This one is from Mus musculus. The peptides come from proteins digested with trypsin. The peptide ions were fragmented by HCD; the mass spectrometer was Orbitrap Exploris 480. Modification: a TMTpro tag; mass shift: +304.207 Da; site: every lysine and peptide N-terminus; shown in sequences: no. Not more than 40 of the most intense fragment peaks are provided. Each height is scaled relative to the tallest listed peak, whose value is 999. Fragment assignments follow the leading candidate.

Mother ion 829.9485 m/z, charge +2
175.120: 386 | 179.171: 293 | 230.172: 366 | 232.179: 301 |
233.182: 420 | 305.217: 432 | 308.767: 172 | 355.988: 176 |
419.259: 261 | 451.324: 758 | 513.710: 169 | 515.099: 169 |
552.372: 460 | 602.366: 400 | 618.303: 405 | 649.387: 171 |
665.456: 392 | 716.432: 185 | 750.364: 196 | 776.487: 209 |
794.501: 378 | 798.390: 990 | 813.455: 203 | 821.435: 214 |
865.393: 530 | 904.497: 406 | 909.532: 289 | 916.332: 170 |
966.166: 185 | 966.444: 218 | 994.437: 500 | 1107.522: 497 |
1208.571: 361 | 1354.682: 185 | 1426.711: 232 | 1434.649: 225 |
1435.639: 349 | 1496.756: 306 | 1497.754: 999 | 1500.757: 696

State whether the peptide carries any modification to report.
No, none.

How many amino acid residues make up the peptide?
The peptide has 9 residues.

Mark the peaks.
451.324: y1+, 552.372: y2+, 665.456: y3+, 794.501: y4+, 909.532: y5+, 419.259: b1+, 750.364: b4+, 865.393: b5+, 994.437: b6+, 1107.522: b7+, 1208.571: b8+, 776.487: y4-H2O+, 966.444: a6+, 821.435: precursor-NH3++, 305.217: cleaved tag

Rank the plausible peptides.
- NSEDDELTK, 0.99